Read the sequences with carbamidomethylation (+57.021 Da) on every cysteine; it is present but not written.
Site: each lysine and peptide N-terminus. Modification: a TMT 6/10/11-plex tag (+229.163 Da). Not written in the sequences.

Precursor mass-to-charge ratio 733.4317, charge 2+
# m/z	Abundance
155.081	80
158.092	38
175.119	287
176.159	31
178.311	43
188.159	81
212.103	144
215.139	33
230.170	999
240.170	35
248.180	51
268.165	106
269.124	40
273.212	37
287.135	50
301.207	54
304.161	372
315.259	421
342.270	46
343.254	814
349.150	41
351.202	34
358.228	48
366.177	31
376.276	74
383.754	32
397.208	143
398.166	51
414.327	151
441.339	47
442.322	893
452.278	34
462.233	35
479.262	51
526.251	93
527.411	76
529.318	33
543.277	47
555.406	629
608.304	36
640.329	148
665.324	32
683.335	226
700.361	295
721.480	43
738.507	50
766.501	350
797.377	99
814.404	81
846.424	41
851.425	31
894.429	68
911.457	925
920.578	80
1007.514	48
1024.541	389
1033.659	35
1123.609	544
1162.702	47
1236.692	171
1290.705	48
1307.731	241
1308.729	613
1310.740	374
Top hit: LVLPNPGLEER
Probability correct: 99%
Also possible: n/a
Modifications: only the fixed ones
Chemical formula: C63[13C]4H113N16[15N]O19
Observed mass: 1464.849 Da
Identified fragments:
PG internal 155.081
y1-NH3 158.092
y1 175.119
PN internal 212.103
cleaved tag 230.170
PGL internal 268.165
NPG internal 269.124
y2-NH3 287.135
y2 304.161
a1 315.259
b1 343.254
PNPG internal 366.177
PGLE internal 397.208
a2 414.327
b2 442.322
PNPGL internal 479.262
PGLEE internal 526.251
a3 527.411
b3 555.406
PNPGLE internal 608.304
y6-NH3 683.335
y6 700.361
a5 738.507
b5 766.501
y7-NH3 797.377
y7 814.404
y8-NH3 894.429
y8 911.457
b7 920.578
y9-NH3 1007.514
y9 1024.541
b8 1033.659
y10 1123.609
b9 1162.702

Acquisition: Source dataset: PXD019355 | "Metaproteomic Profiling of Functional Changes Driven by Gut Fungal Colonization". Material from Mus musculus was analysed. The sample: material: jejunal tissue. Peptides were generated by digestion with trypsin. Recorded with HCD fragmentation (instrument: Orbitrap Fusion Lumos).